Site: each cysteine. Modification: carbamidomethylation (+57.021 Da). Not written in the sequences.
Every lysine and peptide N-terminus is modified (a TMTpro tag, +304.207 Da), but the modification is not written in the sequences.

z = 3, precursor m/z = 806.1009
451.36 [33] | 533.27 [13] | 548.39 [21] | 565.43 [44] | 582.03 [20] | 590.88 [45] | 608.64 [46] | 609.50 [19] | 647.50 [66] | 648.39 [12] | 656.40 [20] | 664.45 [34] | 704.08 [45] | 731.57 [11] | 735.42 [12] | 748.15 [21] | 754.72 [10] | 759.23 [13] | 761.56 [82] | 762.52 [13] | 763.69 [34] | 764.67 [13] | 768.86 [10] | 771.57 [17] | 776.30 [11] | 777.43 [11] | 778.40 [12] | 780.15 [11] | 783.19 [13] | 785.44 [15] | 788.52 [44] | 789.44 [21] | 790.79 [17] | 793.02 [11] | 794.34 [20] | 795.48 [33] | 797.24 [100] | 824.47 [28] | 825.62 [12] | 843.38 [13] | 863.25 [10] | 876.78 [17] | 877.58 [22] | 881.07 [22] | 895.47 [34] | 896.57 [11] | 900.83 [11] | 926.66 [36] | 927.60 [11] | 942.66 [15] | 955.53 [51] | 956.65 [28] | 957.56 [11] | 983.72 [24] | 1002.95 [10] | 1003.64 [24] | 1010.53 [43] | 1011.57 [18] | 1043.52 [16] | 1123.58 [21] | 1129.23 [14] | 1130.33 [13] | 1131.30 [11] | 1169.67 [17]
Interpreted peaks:
mz,ion
451.36,y1 +K
565.43,y2 +N
664.45,y3 +V
824.47,y4 +C
895.47,y5 +A
1010.53,y6 +D
1123.58,y7 +I
942.66,y13²⁺
533.27,b2 +ID
795.48,b4 +FD
1043.52,b6 +FT
590.88,b7²⁺ +H
647.50,b8²⁺ +L
704.08,b9²⁺ +I
761.56,b10²⁺ +D
797.24,b11²⁺ +A
926.66,b13²⁺ +CV
983.72,b14²⁺ +N
548.39,y2-NH3
777.43,b4-H2O
825.62,y4+i
896.57,y5+i
1011.57,y6+i
Possible identities:
1. IDFDFTHLIDACVNK (99%)
PTMs: only the fixed ones
Theoretical neutral mass: 2415.2754 Da
Mass error: +2.3 ppm
Matched intensity: 52%
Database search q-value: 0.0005
Precursor neutral mass: 2415.281 Da

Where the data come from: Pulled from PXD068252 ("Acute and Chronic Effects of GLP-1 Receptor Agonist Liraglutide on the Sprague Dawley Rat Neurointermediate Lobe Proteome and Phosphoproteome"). The sample comes from Rattus norvegicus. Sample conditions: material: neurointermediate lobe of pituitary; strain: Sprague Dawley; fraction: 12. The protease used was trypsin. The instrument in this experiment was Orbitrap Fusion Lumos; ions were fragmented by CID. Expect fragment mass errors of up to 0.5 m/z.